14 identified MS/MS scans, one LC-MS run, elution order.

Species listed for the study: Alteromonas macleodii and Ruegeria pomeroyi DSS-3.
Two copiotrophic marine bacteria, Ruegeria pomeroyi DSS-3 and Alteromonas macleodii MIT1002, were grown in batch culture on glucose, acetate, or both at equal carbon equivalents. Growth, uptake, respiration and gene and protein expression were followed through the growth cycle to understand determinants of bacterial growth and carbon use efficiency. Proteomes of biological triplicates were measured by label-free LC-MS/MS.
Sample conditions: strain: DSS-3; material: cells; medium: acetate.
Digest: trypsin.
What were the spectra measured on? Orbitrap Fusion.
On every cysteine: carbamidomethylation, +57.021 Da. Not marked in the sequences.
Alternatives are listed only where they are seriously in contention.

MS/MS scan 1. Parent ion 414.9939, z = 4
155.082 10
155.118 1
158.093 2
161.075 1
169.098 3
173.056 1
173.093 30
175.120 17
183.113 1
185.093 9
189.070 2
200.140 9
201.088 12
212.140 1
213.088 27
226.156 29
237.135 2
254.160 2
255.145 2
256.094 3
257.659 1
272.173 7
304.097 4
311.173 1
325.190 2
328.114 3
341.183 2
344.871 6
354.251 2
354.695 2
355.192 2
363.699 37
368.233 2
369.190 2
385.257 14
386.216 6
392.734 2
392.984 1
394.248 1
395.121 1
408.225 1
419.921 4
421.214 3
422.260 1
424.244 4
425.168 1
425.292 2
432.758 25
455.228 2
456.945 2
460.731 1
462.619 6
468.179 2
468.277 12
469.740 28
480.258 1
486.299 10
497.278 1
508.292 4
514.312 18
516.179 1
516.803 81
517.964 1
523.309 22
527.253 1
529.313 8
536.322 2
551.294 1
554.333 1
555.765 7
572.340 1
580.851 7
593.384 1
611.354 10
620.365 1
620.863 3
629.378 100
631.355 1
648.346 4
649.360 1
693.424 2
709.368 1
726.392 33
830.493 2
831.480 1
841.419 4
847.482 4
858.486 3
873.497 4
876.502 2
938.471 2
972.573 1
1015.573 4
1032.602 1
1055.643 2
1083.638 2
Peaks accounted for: y1 175.120; y3 385.257; y5 611.354; y7++ 432.758; y8++ 468.277; y9 1032.602; y9++ 516.803; y9+++ 344.871; y10++ 580.851; y11++ 629.378; y11+++ 419.921; y12++ 693.424; y12+++ 462.619; y13+++ 486.299; y14+++ 529.313; b2 201.088; b5 497.278; b11++ 572.340; y1-NH3 158.093; y3-NH3 368.233; y7-NH3 847.482; y7-NH3++ 424.244; y9-NH3 1015.573; y9-NH3++ 508.292; y11-NH3++ 620.863; a2 173.093; int(PA) 169.098; int(AK) 200.140; int(KP) 226.156; int(PR) 254.160; int(KPK) 354.251; int(PKPA) 394.248; int(AKPK) 425.292; int(PRPE) 480.258; int(PAPRPE) 648.346
Plausible peptides:
* AEAKPKPAPRPEPLR (98%)
Further peaks fit a co-eluting peptide: MGDPDPDKNPR, charge 3, m/z 414.52; its peaks: b2 189.070; y2 272.173; b3 304.097; y3 386.216; y4 514.312; b5 516.179; y6 726.392; y7 841.419; y8 938.471

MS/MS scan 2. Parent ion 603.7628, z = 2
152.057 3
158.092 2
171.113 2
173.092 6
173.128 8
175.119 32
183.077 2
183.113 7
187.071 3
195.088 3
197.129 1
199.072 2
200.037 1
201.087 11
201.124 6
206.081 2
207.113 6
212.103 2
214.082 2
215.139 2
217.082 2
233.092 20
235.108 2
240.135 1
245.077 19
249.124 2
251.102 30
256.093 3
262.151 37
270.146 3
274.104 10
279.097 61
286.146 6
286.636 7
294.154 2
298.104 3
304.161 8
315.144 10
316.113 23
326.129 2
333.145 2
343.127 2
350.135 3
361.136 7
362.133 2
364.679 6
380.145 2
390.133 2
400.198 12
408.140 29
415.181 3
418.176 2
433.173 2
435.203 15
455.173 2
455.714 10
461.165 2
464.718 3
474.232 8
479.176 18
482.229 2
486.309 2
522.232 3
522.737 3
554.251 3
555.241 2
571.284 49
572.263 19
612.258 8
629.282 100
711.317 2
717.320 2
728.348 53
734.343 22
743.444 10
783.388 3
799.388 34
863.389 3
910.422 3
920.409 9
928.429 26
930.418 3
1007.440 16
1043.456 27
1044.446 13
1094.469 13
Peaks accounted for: y1 175.119; y2 304.161; y3 435.203; y4 572.263; y5 629.282; y5++ 315.144; y6 728.348; y6++ 364.679; y7 799.388; y7++ 400.198; y8 928.429; y8++ 464.718; y9 1043.456; y9++ 522.232; b2 279.097; b3 408.140; b4 479.176; y1-NH3 158.092; y3-NH3 418.176; y4-H2O 554.251; y5-NH3 612.258; y6-NH3 711.317; y8-H2O 910.422; y8-H2O++ 455.714; b3-H2O 390.133; b4-H2O 461.165; a2 251.102; a3 380.145; int(AV) 171.113; int(EA-CO) 173.092; int(EA-H2O) 183.077; int(GH) 195.088; int(EA) 201.087; int(DE-CO) 217.082; int(DE) 245.077; int(VGH) 294.154; int(DEA-H2O) 298.104; int(DEA) 316.113; int(GHM) 326.129; int(DEAV) 415.181; int(GHME) 455.173; y9++ isotope 522.737
Plausible peptides:
* YDEAVGHMER (99%)

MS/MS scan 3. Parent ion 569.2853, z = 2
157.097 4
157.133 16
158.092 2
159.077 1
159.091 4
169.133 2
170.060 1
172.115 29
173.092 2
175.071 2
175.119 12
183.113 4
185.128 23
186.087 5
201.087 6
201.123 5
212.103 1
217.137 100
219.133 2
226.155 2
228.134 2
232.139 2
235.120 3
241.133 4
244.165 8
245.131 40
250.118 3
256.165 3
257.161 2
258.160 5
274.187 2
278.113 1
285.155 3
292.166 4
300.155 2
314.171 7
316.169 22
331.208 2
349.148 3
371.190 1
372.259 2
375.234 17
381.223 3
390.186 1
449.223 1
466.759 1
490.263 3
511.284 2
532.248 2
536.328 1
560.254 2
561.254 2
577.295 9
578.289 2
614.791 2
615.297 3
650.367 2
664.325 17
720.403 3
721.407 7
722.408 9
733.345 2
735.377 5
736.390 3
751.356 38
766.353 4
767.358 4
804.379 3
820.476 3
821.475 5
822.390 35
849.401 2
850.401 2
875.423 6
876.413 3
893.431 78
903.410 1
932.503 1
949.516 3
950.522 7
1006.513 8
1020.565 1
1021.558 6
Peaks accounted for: y1 175.119; y2 274.187; y3 375.234; y4 490.263; y5 577.295; y6 664.325; y7 751.356; y8 822.390; y9 893.431; y10 1006.513; b2 245.131; b3 316.169; y1-NH3 158.092; y2-NH3 257.161; y7-H2O 733.345; y8-H2O 804.379; y9-H2O 875.423; a2 217.137; int(LA-CO) 157.133; int(AS) 159.077; int(SS) 175.071; int(TV-H2O) 183.113; int(LA) 185.128; int(TV) 201.123; int(LAA) 256.165
Plausible peptides:
* MLAASSSDTVR (90%)

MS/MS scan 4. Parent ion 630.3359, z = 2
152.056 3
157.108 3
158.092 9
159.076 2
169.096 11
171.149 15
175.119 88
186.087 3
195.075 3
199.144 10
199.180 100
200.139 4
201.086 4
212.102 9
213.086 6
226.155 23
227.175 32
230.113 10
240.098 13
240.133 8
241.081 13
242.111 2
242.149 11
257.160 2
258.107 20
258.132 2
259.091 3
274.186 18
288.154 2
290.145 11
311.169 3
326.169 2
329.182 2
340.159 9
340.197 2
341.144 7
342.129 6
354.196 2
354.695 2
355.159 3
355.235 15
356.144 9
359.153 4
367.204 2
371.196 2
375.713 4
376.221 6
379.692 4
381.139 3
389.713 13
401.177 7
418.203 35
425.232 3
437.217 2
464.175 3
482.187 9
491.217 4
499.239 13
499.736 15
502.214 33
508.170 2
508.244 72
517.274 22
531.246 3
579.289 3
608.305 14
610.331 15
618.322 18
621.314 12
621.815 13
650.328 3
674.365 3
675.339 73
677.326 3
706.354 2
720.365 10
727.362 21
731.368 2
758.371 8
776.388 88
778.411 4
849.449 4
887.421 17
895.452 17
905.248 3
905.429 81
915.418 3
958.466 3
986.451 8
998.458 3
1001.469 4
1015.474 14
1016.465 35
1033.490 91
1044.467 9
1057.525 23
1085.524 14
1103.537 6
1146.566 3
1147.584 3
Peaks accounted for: y1 175.119; y2 290.145; y3 418.203; y4 517.274; y5 618.322; y6 675.339; y7 776.388; y8 905.429; y9 1033.490; y10 1146.566; b2 227.175; b3 355.235; y1-H2O 157.108; y1-NH3 158.092; y3-NH3 401.177; y7-H2O 758.371; y7-H2O++ 379.692; y8-H2O 887.421; y9-H2O 1015.474; y9-NH3 1016.465; y9-H2O++ 508.244; a2 199.180; precursor-NH3++ 621.815; int(TG) 159.076; int(QE-CO) 230.113; int(QE-H2O) 240.098; int(IQ) 242.149; int(QE) 258.107; int(TVQ-H2O) 311.169; int(TVQ) 329.182; int(QET-H2O) 341.144; int(QET) 359.153
Plausible peptides:
* LIQETGTVQDR (90%)

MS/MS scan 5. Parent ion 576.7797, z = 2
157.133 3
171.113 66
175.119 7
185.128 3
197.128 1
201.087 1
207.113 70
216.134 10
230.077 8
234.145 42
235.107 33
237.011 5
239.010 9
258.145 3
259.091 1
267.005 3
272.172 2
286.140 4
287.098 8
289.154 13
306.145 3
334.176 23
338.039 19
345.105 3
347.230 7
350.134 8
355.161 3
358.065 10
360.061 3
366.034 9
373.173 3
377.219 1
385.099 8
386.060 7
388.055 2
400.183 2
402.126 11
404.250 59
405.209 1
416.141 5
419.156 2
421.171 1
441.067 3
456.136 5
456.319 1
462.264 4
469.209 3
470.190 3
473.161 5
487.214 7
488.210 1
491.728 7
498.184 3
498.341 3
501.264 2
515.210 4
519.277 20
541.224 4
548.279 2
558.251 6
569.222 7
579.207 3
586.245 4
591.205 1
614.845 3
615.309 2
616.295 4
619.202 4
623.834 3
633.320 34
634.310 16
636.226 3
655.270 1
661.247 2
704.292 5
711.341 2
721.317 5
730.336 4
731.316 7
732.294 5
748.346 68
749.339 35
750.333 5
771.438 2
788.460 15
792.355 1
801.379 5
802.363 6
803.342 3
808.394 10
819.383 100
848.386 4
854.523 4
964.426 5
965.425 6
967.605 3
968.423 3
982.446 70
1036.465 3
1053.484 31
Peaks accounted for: y2 234.145; y3 347.230; y4 404.250; y5 519.277; y6 633.320; y7 748.346; y8 819.383; y9 982.446; y9++ 491.728; y10 1053.484; b2 171.113; b3 334.176; b4 405.209; y2-H2O 216.134; y5-H2O 501.264; y6-H2O 615.309; y6-NH3 616.295; y7-H2O 730.336; y7-NH3 731.316; y8-H2O 801.379; y8-NH3 802.363; y9-NH3 965.425; y10-NH3 1036.465; a4 377.219; int(AY-CO) 207.113; int(DN) 230.077; int(AY) 235.107; int(GIS) 258.145; int(DGI) 286.140; int(NDG) 287.098; int(AYA) 306.145; int(DND) 345.105; int(YAD) 350.134; int(DGIS) 373.173; int(NDGI) 400.183; int(DNDG) 402.126; int(ADND) 416.141; int(AYAD) 421.171
Plausible peptides:
* VAYADNDGISK (99%)

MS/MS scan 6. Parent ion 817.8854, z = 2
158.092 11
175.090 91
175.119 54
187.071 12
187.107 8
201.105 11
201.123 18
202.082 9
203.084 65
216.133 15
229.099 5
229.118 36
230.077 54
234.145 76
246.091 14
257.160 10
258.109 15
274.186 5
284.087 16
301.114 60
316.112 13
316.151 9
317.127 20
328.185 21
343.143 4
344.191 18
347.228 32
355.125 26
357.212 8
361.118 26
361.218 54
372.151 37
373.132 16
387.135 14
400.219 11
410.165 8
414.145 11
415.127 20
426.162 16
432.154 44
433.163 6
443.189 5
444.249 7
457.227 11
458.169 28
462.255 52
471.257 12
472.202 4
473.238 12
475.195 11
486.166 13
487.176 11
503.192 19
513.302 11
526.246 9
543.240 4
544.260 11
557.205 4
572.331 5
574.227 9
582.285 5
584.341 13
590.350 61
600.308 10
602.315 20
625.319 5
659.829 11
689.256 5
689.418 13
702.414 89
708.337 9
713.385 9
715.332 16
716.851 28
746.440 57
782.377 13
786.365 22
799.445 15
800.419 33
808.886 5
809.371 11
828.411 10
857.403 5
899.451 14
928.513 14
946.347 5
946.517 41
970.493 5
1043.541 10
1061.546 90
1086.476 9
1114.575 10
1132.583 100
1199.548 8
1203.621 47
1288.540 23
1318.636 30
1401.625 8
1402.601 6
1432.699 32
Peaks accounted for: y2 234.145; y3 347.228; y4 462.255; y5 590.350; y6 689.418; y7 746.440; y9 946.517; y10 1061.546; y11 1132.583; y12 1203.621; y12++ 602.315; y13 1318.636; y13++ 659.829; y14 1432.699; y14++ 716.851; b2 203.084; b3 317.127; b4 432.154; b5 503.192; b6 574.227; b7 689.256; b10 946.347; b13 1288.540; b14 1401.625; y2-H2O 216.133; y4-H2O 444.249; y9-H2O 928.513; y10-H2O 1043.541; y11-H2O 1114.575; y14-NH3++ 708.337; b4-H2O 414.145; b4-NH3 415.127; b5-NH3 486.166; b6-NH3 557.205; a2 175.090; a5 475.195; precursor-H2O++ 808.886; precursor-NH3++ 809.371; int(DA) 187.071; int(IS) 201.123; int(ND-CO) 202.082; int(DI) 229.118; int(ND) 230.077; int(MN) 246.091; int(DAA) 258.109; int(NDA) 301.114; int(ADE) 316.112; int(DIS) 316.151; int(KDI) 357.212; int(MND) 361.118; int(NDAA) 372.151; int(GVKD) 400.219
Plausible peptides:
* AMNDAADEAGVKDISK (99%)

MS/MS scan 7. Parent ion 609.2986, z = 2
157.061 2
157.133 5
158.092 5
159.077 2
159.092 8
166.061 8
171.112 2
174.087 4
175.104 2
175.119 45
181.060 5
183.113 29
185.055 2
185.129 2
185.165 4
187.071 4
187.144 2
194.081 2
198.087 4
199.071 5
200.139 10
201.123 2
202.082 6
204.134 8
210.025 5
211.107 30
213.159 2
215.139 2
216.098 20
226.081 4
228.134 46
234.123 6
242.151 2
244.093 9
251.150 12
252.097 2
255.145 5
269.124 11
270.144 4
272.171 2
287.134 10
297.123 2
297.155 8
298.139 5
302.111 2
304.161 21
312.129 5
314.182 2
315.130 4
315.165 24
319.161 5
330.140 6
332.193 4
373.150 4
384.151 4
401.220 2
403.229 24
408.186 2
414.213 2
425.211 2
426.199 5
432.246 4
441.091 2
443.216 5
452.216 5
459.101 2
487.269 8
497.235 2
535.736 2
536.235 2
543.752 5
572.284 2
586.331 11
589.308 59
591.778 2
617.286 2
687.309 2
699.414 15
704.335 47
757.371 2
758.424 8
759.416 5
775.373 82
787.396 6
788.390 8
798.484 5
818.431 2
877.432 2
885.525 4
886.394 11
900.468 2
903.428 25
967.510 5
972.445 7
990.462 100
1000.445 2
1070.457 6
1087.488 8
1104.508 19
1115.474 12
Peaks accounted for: y1 175.119; y2 304.161; y3 403.229; y4 589.308; y5 704.335; y6 775.373; y7 903.428; y7++ 452.216; y8 990.462; y9 1104.508; b2 228.134; b3 315.165; y1-NH3 158.092; y2-NH3 287.134; y4-NH3 572.284; y5-NH3 687.309; y8-H2O 972.445; y9-NH3 1087.488; y9-H2O++ 543.752; b2-NH3 211.107; b3-H2O 297.155; b3-NH3 298.139; b4-H2O 425.211; b4-NH3 426.199; b5-NH3 497.235; a2 200.139; int(NS-CO) 174.087; int(SQ-H2O) 198.087; int(NS) 202.082; int(SQ) 216.098; int(DW) 302.111; int(NSQ-H2O) 312.129; int(NSQ) 330.140; int(ADW) 373.150; imm W 159.092
Plausible peptides:
* LNSQADWVER (99%)
Further peaks fit a co-eluting peptide: GEGALGLSEPER, charge 2, m/z 607.80; its peaks: b2 187.071; b3 244.093; b4 315.130; y5 617.286; y7 787.396

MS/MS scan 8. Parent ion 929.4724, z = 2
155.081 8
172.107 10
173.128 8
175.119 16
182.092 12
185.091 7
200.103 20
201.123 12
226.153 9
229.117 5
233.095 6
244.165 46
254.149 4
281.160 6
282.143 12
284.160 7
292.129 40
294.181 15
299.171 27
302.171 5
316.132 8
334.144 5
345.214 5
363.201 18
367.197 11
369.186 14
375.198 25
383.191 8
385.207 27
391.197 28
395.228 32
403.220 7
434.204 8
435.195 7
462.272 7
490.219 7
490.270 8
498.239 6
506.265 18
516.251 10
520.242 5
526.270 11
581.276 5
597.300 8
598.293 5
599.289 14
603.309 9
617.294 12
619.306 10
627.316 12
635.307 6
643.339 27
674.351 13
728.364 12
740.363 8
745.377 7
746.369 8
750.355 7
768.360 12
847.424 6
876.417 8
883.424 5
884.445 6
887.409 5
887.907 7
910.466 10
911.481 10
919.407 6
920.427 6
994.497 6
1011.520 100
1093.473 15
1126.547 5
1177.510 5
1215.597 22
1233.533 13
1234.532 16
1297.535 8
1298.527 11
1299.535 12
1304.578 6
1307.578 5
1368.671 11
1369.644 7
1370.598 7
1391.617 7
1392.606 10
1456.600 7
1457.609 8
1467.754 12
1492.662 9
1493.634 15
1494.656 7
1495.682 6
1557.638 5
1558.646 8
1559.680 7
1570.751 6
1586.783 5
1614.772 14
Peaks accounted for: y2 244.165; y3 345.214; y6 643.339; y9 1011.520; y9++ 506.265; y10 1126.547; y12 1368.671; y13 1467.754; b3 292.129; b4 391.197; b5 490.270; b6 619.306; b8 847.424; b11 1215.597; b15 1614.772; y2-H2O 226.153; y7-H2O 740.363; y9-NH3 994.497; a4 363.201; a5 462.272; a15 1586.783; int(DPR) 369.186
Plausible peptides:
* AGYVVEIDPRDPNSTPK (99%)
Further peaks fit a co-eluting peptide: QAVTSAGM(ox)GCMAALDAER, charge 2, m/z 927.91; its peaks: y1 175.119; b2 200.103; b3 299.171; y3 375.198; y5 603.309; y7 745.377; y8 876.417; y10 1093.473; y12 1297.535

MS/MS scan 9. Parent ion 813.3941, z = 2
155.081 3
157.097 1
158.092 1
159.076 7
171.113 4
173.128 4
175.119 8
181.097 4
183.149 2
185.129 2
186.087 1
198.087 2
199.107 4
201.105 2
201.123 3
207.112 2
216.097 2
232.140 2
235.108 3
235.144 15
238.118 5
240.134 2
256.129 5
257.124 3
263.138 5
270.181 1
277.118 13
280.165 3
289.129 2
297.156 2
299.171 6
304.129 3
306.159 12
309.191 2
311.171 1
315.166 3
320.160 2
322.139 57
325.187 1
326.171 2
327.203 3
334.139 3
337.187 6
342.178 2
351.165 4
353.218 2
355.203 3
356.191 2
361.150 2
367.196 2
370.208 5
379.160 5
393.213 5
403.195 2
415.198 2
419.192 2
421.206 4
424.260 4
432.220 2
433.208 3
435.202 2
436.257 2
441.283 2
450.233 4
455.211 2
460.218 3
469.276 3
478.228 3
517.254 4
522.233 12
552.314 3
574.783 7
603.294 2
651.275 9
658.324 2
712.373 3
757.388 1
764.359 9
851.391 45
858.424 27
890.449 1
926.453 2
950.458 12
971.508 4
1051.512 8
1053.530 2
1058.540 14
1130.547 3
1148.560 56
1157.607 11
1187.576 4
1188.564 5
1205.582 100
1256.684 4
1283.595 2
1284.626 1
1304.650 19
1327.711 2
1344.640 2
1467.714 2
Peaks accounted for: y1 175.119; y2 306.159; y3 435.202; y4 522.233; y5 651.275; y6 764.359; y7 851.391; y8 950.458; y9 1051.512; y10 1148.560; y10++ 574.783; y11 1205.582; y11++ 603.294; y12 1304.650; y13 1467.714; b2 159.076; b3 322.139; b4 421.206; b5 478.228; y1-NH3 158.092; y2-NH3 289.129; y9-H2O++ 517.254; y10-H2O 1130.547; y11-H2O 1187.576; y11-NH3 1188.564; b3-H2O 304.129; b4-H2O 403.195; b5-H2O 460.218; b7-H2O 658.324; b8-H2O 757.388; a4 393.213; a5 450.233; int(GP) 155.081; int(VG) 157.097; int(PT-CO) 171.113; int(TV-CO) 173.128; int(PT-H2O) 181.097; int(PT) 199.107; int(TV) 201.123; int(AY-CO) 207.112; int(AY) 235.108; int(YV-CO) 235.144; int(GPT-H2O) 238.118; int(GPT) 256.129; int(YV) 263.138; int(YVG) 320.160
Plausible peptides:
* SAYVGPTVSIESEMR (99%)

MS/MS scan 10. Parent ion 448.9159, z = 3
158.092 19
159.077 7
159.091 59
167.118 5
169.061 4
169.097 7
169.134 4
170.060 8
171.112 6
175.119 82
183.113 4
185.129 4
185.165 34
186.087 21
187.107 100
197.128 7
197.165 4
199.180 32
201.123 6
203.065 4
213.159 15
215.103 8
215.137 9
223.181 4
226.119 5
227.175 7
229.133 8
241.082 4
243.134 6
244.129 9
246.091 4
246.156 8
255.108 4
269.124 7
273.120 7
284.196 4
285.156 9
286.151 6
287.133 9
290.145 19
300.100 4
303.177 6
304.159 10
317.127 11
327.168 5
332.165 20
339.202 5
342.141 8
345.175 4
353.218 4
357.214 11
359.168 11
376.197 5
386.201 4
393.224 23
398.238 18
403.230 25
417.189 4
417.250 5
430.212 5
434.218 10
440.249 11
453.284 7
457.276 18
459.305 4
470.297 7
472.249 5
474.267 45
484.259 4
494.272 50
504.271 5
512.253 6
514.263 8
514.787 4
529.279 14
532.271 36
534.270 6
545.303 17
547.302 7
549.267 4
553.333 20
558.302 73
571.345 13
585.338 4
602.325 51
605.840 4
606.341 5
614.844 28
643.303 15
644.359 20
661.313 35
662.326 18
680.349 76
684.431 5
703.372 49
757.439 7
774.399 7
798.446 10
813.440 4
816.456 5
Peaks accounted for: y1 175.119; y2 304.159; y4 474.267; y5 545.303; y6 602.325; y7 703.372; y8 816.456; b2 213.159; b3 284.196; b4 398.238; b5 529.279; y1-NH3 158.092; y2-H2O 286.151; y2-NH3 287.133; y8-H2O 798.446; b5-NH3 512.253; a2 185.165; int(GAG) 186.087; int(VAN) 285.156; int(ANM) 317.127; int(ANML) 430.212
Plausible peptides:
* LVANMLTGAGIER (99%)
Further peaks fit a co-eluting peptide: KDLLTLEELDR, charge 3, m/z 448.92; its peaks: b2 244.129; y2 290.145; b3 357.214; y3 403.230; b4 470.297; y4 532.271; b5 571.345; y5 661.313; b6 684.431; y6 774.399

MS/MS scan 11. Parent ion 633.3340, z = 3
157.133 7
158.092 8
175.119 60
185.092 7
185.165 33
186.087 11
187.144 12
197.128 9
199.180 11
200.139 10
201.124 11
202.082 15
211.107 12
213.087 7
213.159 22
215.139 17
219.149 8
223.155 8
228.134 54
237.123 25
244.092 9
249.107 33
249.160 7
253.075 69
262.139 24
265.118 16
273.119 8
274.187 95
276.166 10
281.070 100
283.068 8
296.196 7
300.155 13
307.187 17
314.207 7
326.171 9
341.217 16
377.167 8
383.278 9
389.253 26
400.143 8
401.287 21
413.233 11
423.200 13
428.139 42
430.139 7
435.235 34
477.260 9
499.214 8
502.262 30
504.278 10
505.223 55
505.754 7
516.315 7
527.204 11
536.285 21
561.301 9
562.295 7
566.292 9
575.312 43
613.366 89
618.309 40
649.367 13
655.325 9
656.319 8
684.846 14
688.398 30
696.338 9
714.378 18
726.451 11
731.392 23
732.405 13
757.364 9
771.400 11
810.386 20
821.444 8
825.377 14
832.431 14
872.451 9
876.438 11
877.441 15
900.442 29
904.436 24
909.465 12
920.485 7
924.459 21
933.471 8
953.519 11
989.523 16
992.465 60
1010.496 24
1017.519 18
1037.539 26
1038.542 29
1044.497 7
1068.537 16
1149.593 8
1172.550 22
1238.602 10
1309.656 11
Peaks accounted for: y2 262.139; y3 377.167; y5 505.223; y6 618.309; y7 731.392; y8 832.431; y9 933.471; b4 423.200; b5 536.285; b6 649.367; b8 821.444; b18++ 876.438; y7-NH3 714.378; b7-H2O 732.405; b12-H2O 1149.593
Plausible peptides:
* IGHDLITASGTTLLGADDK (90%)
Further peaks fit a co-eluting peptide: VLTYIADITVNGHPETR, charge 3, m/z 633.67; its peaks: y1 175.119; b2 213.159; y2 276.166; b3 314.207; y4 502.262; y6 696.338; y7 810.386; y9 1010.496; y11 1238.602

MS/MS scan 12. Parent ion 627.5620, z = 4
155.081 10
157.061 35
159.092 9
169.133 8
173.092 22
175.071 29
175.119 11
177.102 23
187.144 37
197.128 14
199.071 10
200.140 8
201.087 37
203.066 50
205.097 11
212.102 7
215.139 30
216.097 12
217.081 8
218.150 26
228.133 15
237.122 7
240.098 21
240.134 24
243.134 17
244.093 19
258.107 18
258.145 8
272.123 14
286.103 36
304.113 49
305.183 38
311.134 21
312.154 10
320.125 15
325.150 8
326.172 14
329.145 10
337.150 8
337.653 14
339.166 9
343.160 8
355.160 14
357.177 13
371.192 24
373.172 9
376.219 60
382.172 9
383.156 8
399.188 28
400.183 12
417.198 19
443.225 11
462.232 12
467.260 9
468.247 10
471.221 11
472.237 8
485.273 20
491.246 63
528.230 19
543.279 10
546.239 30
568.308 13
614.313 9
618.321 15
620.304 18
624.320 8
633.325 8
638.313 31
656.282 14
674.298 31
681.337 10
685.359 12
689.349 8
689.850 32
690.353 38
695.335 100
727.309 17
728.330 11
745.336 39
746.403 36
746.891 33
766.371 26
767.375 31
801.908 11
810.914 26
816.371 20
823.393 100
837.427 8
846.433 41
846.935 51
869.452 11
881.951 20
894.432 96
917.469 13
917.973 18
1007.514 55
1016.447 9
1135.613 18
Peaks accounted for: y2 218.150; y3 305.183; y4 376.219; y5 491.246; y6 638.313; y7 695.335; y8 766.371; y9 823.393; y10 894.432; y11 1007.514; y12 1135.613; y12++ 568.308; y14++ 689.850; y16++ 810.914; y17++ 846.433; y18++ 881.951; y19++ 917.469; b2 203.066; b3 304.113; b4 417.198; b5 546.239; b6 674.298; b7 745.336; b8 816.371; b10 1016.447; y2-H2O 200.140; y5-H2O++ 237.122; y6-H2O 620.304; y7-H2O++ 339.166; y13-NH3++ 624.320; y14-NH3++ 681.337; y16-H2O++ 801.908; y17-H2O++ 837.427; b3-H2O 286.103; b4-H2O 399.188; b5-H2O 528.230; b6-H2O 656.282; a2 175.071; int(AE-CO) 173.092; int(GF-CO) 177.102; int(TL-CO) 187.144; int(TL-H2O) 197.128; int(DT-H2O) 199.071; int(AE) 201.087; int(GF) 205.097; int(TL) 215.139; int(NE-CO) 216.097; int(DT) 217.081; int(LN) 228.133; int(EQ-H2O) 240.098; int(EK-H2O) 240.134; int(LE) 243.134; int(NE) 244.093; int(EQ) 258.107; int(EK) 258.145; int(AAE) 272.123; int(EQA-H2O) 311.134; int(GFD) 320.125; int(EQA) 329.145; int(AAAE) 343.160; int(ELN) 357.177; int(LEQ) 371.192; int(EQAA) 400.183; int(TLEQ) 472.237; int(LNEK) 485.273; y14++ isotope 690.353; y17++ isotope 846.935; y19++ isotope 917.973
Plausible peptides:
* SDTLEQAAAELNEKLAGAGFDASAK (99%)

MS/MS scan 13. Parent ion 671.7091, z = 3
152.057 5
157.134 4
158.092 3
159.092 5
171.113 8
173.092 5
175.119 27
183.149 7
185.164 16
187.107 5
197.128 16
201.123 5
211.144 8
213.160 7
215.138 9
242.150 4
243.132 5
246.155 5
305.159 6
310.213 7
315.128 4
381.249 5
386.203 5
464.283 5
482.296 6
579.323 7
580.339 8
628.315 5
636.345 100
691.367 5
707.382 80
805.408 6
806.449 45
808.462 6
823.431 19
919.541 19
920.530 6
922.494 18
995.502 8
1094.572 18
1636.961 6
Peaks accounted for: y1 175.119; y5 579.323; y6 636.345; y7 707.382; y8 806.449; y9 919.541; b2 173.092; b5 482.296; b12 1094.572; y1-NH3 158.092; y2-NH3 305.159; b5-H2O 464.283; a3 242.150; int(VA) 171.113; int(PL-CO) 183.149; int(LV-CO) 185.164; int(PL) 211.144; int(LV) 213.160; int(PLV) 310.213; int(AGAD) 315.128; int(APLV) 381.249
Plausible peptides:
* TAPLVAQAGADVLVAGSAVFR (90%)

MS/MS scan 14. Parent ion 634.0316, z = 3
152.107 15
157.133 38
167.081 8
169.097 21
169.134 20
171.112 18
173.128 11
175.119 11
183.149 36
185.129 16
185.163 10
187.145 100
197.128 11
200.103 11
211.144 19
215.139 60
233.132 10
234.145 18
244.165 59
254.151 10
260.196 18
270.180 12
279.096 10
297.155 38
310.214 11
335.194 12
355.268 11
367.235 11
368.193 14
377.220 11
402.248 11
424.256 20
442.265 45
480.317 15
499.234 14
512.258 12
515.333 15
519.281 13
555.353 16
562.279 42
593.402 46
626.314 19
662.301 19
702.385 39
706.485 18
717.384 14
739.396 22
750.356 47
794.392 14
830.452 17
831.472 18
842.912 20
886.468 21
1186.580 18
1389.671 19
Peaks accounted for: y2 244.165; y4 442.265; y5 555.353; y6 702.385; y13++ 739.396; b2 211.144; b5 480.317; b6 593.402; b7 706.485; y4-H2O 424.256; a2 183.149; int(IVG) 270.180; int(PIV) 310.214; int(PIVG) 367.235
Plausible peptides:
* LPIVGLIYDTIM(ox)IPTPK (99%)
Further peaks fit a co-eluting peptide: LTPAQAMYHFLSGFTSK, charge 3, m/z 633.65; its peaks: b2 215.139; y2 234.145; y3 335.194; y6 626.314; y8 886.468; y10 1186.580